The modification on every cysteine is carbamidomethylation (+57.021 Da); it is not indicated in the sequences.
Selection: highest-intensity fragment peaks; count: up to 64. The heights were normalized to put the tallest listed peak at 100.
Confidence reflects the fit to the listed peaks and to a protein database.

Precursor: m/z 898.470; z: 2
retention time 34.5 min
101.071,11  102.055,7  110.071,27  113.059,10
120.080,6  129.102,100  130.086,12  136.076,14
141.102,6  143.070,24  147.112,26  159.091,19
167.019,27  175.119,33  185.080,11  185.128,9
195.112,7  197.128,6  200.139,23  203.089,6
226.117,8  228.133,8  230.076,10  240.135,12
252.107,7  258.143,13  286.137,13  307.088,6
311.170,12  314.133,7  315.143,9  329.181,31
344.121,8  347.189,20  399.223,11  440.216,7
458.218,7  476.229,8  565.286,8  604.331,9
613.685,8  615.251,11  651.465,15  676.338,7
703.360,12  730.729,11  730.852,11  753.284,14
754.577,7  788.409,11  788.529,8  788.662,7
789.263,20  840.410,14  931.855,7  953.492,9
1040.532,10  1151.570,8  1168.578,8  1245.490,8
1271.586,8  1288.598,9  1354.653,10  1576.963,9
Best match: AKELWQSIHNLEAEK (very high, 99%)
Mods: none; Cleavages seen: 11 of 14; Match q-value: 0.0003; Species: Mus musculus; Precursor neutral mass: 1794.925 Da; Residues the ladder does not order: A1-K2, N10-L11, A13-E14
Fragment matches: 147.112 = y1, 347.189 = y3, 476.229 = y4, 703.360 = y6, 840.410 = y7, 953.492 = y8, 1040.532 = y9, 1168.578 = y10, 1354.653 = y11, 200.139 = b2, 329.181 = b3, 129.102 = y1-H2O, 130.086 = y1-NH3, 258.143 = y2-H2O, 458.218 = y4-H2O, 1151.570 = y10-NH3, 311.170 = b3-H2O, 101.071 = Imm-Q, 102.055 = Imm-E, 110.071 = Imm-H, 159.091 = Imm-W

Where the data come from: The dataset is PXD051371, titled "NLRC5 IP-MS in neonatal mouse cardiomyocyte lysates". The sample under study is from Mus musculus. Proteolytic enzyme: trypsin. Data were collected with HCD fragmentation on Q Exactive HF.